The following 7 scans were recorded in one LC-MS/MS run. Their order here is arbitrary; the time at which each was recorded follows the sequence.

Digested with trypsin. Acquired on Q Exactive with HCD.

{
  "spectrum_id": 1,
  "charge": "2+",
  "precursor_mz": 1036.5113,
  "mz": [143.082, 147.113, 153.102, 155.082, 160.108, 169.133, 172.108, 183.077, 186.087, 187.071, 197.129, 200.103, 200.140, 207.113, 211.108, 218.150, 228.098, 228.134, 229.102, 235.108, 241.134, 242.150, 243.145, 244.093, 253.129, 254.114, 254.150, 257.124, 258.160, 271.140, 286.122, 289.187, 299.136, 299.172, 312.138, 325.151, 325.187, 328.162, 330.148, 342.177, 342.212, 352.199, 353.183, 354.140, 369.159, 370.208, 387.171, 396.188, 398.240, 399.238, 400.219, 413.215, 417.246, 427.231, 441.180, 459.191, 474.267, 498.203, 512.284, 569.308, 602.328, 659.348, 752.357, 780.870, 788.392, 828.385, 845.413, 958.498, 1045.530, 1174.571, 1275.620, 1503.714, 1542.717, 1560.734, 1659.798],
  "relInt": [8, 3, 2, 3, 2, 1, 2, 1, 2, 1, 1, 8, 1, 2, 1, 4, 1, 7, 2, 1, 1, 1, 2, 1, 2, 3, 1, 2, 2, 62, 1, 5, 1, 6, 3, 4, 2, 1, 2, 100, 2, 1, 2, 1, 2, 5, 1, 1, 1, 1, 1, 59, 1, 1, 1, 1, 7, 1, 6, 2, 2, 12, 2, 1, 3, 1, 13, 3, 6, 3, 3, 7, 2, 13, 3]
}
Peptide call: (carb)-VQAAVGPMTESLGEGQGQAAK
ID confidence: 90%
Runners-up: -
Ions assigned:
b1	143.082
y1	147.113
internal-GP	155.082
internal-QA-28	172.108
internal-GQ	186.087
internal-GE	187.071
internal-QA	200.103
y2-18	200.140
y2	218.150
internal-AVG	228.134
internal-PM	229.102
internal-AAV	242.150
a2	243.145
internal-GEG	244.093
b2-18	253.129
b2-17	254.114
internal-VGP	254.150
internal-GQA	257.124
b2	271.140
internal-GPM	286.122
y3	289.187
internal-AAVG	299.172
internal-PMT-18	312.138
b3-17	325.151
internal-AVGP	325.187
internal-GQAA	328.162
internal-PMT	330.148
b3	342.177
internal-QAAV	370.208
internal-GPMT	387.171
b4-17	396.188
y4-18	399.238
y4-17	400.219
b4	413.215
y4	417.246
internal-PMTE	459.191
y5	474.267
b5	512.284
b6	569.308
y6	602.328
y7	659.348
y15^2	752.357
y16^2	780.870
y8	788.392
y9-17	828.385
y9	845.413
y10	958.498
y11	1045.530
y12	1174.571
y13	1275.620
y15	1503.714
y16-18	1542.717
y16	1560.734
y17	1659.798
Eluted at 37.4 min

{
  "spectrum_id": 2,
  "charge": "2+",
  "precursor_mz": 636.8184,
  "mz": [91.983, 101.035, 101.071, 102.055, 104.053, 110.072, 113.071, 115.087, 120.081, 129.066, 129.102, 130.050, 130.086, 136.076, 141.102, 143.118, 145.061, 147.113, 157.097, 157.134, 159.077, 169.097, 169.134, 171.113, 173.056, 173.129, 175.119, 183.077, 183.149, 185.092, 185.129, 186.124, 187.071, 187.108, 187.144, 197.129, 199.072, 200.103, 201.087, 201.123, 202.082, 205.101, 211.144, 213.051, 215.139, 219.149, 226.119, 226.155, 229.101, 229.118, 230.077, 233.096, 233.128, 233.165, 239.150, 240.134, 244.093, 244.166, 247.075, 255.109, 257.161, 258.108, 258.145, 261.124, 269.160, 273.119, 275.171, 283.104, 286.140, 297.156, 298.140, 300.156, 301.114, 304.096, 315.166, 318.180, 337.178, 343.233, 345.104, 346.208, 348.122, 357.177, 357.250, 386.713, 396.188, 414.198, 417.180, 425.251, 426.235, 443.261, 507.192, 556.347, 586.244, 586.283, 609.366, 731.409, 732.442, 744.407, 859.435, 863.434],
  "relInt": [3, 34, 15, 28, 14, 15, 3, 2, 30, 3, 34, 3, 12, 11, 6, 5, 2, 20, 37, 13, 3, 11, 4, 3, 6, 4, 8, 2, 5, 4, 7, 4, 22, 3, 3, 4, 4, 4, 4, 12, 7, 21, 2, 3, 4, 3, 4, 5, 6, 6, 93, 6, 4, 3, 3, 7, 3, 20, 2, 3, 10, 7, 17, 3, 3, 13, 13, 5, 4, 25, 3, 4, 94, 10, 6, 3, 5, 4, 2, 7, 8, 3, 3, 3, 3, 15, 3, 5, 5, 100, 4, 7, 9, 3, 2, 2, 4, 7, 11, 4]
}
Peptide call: (carb)-GEAIDGMIPAQK
ID confidence: 90%
Runners-up: -
Ions assigned:
b1	101.035
immonium Q	101.071
immonium E	102.055
immonium M	104.053
y1-18	129.102
y1-17	130.086
internal-PA-28	141.102
internal-DG-28	145.061
y1	147.113
internal-AI-28	157.134
internal-PA	169.097
internal-DG	173.056
internal-EA-18	183.077
internal-IP-28	183.149
internal-AI	185.129
internal-AQ	200.103
internal-EA	201.087
internal-ID-28	201.123
a2	202.082
internal-IP	211.144
internal-ID	229.118
b2	230.077
y2-18	257.161
y2-17	258.145
a3	273.119
y2	275.171
b3-18	283.104
internal-IDG	286.140
internal-PAQ	297.156
internal-AID	300.156
b3	301.114
internal-DGM	304.096
y3	346.208
internal-AIDG	357.177
b4-18	396.188
b4	414.198
internal-IDGM	417.180
y4-18	425.251
y4-17	426.235
y4	443.261
y5	556.347
b6	586.244
y7	744.407
y8	859.435
Eluted at 31.5 min

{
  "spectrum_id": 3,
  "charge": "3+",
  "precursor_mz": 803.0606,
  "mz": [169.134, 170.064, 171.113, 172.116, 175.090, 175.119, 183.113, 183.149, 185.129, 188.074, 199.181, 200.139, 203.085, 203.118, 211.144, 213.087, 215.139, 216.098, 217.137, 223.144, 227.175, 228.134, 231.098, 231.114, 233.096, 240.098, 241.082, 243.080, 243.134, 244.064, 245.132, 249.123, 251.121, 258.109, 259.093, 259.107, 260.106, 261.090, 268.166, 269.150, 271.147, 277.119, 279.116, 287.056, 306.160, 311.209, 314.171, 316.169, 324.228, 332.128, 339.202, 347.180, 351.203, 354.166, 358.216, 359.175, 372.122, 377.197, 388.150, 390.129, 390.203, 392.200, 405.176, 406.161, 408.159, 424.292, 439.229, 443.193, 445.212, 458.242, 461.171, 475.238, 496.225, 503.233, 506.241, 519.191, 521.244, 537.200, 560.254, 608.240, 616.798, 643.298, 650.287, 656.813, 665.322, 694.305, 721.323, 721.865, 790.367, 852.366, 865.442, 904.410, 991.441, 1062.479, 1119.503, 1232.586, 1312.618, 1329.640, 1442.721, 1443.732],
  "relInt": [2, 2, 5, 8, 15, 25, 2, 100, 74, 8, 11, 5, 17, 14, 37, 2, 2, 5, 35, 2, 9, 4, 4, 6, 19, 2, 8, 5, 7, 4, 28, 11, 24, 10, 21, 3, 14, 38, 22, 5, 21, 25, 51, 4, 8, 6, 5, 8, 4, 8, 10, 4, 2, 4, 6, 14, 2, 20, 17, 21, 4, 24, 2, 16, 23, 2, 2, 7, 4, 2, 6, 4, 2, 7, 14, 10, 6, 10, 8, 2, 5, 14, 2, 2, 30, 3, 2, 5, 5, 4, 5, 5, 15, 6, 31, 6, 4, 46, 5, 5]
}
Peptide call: LAMQ(deam)EFMILPIGASNFHEAMR
ID confidence: 98%
Runners-up: -
Ions assigned:
y1	175.119
b2	185.129
internal-GAS	216.098
internal-PIG	268.166
y2	306.160
b3	316.169
internal-ILP	324.228
internal-AMQ(deam)	332.128
internal-PIGA	339.202
internal-MIL	358.216
y3	377.197
internal-Q(deam)EF-18	388.150
internal-FMI	392.200
internal-Q(deam)EF	406.161
internal-EFM	408.159
b4	445.212
internal-AMQ(deam)E	461.171
y8^2	496.225
y4	506.241
internal-EFMI	521.244
internal-MQ(deam)EF	537.200
y10^2	560.254
y11^2	616.798
y5	643.298
y12-17^2	656.813
y12^2	665.322
b6	721.323
y13^2	721.865
y6	790.367
b7	852.366
y7	904.410
y8	991.441
y9	1062.479
y10	1119.503
y11	1232.586
y12-17	1312.618
y12	1329.640
y13	1442.721
y13 M+1	1443.732
Eluted at 49.9 min

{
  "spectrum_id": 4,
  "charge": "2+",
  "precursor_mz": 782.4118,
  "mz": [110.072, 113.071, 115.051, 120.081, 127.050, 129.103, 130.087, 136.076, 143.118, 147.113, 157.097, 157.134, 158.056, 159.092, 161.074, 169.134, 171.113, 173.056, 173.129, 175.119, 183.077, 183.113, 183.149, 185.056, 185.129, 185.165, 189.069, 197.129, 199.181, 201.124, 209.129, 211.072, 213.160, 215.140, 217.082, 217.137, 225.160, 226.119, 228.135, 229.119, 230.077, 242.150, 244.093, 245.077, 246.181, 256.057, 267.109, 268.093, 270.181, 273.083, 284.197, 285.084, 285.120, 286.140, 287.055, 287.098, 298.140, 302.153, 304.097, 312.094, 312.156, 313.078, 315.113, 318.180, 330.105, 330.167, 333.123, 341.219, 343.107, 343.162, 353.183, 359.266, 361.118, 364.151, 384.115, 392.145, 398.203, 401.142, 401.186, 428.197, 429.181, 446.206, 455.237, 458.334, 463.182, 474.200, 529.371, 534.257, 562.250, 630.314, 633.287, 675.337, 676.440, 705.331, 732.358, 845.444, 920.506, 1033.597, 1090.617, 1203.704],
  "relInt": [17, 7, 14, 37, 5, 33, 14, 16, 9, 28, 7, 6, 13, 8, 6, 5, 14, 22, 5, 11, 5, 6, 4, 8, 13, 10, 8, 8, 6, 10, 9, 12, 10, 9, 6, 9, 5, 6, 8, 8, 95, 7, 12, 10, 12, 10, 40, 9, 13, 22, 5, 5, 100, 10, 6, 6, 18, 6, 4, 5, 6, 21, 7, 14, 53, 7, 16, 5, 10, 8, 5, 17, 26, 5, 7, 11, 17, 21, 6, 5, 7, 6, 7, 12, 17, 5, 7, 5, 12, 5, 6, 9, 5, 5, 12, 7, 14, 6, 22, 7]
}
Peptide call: GDGMIGIDEFAVLVK
ID confidence: 99%
Runners-up: -
Ions assigned:
immonium F	120.081
y1-18	129.103
y1-17	130.087
y1	147.113
b2	173.056
b3	230.077
y2	246.181
internal-IGI	284.197
internal-GID	286.140
internal-GMI	302.153
internal-DGM	304.097
internal-FAV	318.180
a4	333.123
b4-18	343.107
y3	359.266
b4	361.118
internal-DEF	392.145
a5	446.206
y4	458.334
internal-DEFA	463.182
b5	474.200
y5	529.371
y6	676.440
y8	920.506
y9	1033.597
y10	1090.617
y11	1203.704
Eluted at 51.9 min

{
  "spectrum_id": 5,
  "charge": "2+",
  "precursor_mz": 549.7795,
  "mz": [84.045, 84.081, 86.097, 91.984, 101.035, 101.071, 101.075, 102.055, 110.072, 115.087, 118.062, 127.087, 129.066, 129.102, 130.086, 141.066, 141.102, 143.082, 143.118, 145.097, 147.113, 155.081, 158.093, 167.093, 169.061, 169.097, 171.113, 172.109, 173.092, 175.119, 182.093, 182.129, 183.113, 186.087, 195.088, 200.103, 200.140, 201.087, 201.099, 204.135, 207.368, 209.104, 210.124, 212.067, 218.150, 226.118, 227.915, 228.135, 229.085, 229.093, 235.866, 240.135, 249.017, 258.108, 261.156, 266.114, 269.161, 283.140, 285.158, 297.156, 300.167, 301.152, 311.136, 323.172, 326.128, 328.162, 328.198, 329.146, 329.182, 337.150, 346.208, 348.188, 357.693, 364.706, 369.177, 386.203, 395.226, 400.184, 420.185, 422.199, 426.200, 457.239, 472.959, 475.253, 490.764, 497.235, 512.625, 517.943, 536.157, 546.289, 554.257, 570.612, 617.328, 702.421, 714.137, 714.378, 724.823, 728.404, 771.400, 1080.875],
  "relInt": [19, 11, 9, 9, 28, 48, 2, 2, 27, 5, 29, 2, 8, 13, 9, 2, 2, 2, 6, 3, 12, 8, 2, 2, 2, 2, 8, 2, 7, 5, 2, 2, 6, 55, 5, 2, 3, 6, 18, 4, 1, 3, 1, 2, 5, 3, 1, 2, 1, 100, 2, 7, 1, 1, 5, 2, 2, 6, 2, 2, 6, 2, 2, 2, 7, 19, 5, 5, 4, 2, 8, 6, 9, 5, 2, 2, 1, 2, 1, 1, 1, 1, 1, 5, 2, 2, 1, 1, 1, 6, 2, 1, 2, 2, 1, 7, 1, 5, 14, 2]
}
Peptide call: (carb)-GQVGPAAEQAK
ID confidence: 85%
Runners-up: none of these [15%]
Ions assigned:
immonium E-18	84.045
immonium K-17	84.081
b1	101.035
immonium Q	101.071
immonium E	102.055
y1-18	129.102
y1-17	130.086
y1	147.113
y2-18	200.140
a2	201.099
b2-17	212.067
y2	218.150
internal-GPA	226.118
b2	229.093
internal-PAA	240.135
internal-QVG	285.158
internal-GPAA	297.156
a3	300.167
b3-17	311.136
b3	328.162
y3-18	328.198
internal-AEQ	329.146
y3-17	329.182
y3	346.208
y7^2	357.693
internal-PAAE	369.177
y8^2	386.203
internal-AAEQ	400.184
y4-18	457.239
y4	475.253
y10-18^2	490.764
internal-PAAEQ	497.235
y5	546.289
y6	617.328
y7	714.378
y8	771.400
Eluted at 12.5 min

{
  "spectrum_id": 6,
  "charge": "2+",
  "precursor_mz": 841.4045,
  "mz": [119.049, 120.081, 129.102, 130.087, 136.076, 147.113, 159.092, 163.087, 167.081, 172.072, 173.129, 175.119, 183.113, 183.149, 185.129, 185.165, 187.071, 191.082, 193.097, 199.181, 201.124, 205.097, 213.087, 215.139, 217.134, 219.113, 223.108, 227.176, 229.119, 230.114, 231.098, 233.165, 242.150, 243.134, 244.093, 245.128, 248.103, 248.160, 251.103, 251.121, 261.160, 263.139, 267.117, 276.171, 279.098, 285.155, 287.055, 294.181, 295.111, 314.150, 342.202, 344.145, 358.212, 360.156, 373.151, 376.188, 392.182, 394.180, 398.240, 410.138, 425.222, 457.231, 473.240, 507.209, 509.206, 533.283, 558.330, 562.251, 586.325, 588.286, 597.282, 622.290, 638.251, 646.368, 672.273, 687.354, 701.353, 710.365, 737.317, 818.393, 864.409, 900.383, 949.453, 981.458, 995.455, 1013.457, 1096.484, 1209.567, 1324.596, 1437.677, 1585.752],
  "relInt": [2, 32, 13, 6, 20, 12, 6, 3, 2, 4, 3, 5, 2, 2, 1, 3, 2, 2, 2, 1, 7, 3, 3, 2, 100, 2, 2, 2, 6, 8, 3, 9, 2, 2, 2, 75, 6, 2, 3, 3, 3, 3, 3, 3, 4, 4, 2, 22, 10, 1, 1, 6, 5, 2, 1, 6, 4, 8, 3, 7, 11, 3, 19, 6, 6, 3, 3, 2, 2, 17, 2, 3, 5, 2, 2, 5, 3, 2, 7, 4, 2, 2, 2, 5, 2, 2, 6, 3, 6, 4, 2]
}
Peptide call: PFIDLDYMVYMFK
ID confidence: 99%
Runners-up: -
Ions assigned:
immonium F	120.081
y1-18	129.102
y1-17	130.087
immonium Y	136.076
y1	147.113
internal-ID-28	201.124
a2	217.134
internal-ID	229.119
internal-FI-28	233.165
b2	245.128
internal-DY-28	251.103
internal-FI	261.160
internal-VY	263.139
internal-YM-28	267.117
y2-18	276.171
internal-DY	279.098
y2	294.181
internal-YM	295.111
internal-IDL	342.202
internal-DLD	344.145
b3	358.212
internal-FID	376.188
internal-LDY	392.182
internal-YMV	394.180
internal-DYM	410.138
y3	425.222
internal-IDLD	457.231
b4	473.240
internal-DLDY	507.209
internal-DYMV	509.206
a5	558.330
b5	586.325
y4	588.286
y5	687.354
b6	701.353
y6	818.393
b7	864.409
y7	981.458
b8	995.455
y8	1096.484
y9	1209.567
y10	1324.596
y11	1437.677
Eluted at 64.9 min

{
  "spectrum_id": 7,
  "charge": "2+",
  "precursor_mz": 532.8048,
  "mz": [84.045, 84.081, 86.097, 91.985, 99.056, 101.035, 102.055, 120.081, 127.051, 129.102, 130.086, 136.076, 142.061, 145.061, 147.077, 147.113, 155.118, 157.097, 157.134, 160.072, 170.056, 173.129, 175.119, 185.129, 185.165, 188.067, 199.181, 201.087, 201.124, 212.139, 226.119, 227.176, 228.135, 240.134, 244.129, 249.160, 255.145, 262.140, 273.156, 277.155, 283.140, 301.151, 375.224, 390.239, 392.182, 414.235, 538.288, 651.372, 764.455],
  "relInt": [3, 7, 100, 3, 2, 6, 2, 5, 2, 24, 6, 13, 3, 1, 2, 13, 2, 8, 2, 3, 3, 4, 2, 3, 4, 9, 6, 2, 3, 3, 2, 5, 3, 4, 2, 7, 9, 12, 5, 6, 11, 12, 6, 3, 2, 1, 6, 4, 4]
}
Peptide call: (carb)-GSLILYLDK
ID confidence: 85%
Runners-up: none of these [15%]
Ions assigned:
immonium K-17	84.081
immonium L/I	86.097
b1	101.035
y1-18	129.102
y1-17	130.086
immonium Y	136.076
y1	147.113
a2	160.072
b2-18	170.056
internal-SL-28	173.129
b2	188.067
internal-LI-28	199.181
internal-SL	201.124
internal-LI	227.176
y2-18	244.129
internal-LY-28	249.160
y2	262.140
a3	273.156
internal-LY	277.155
b3-18	283.140
b3	301.151
y3	375.224
internal-ILY	390.239
internal-YLD	392.182
b4	414.235
y4	538.288
y5	651.372
y6	764.455
Eluted at 51.1 min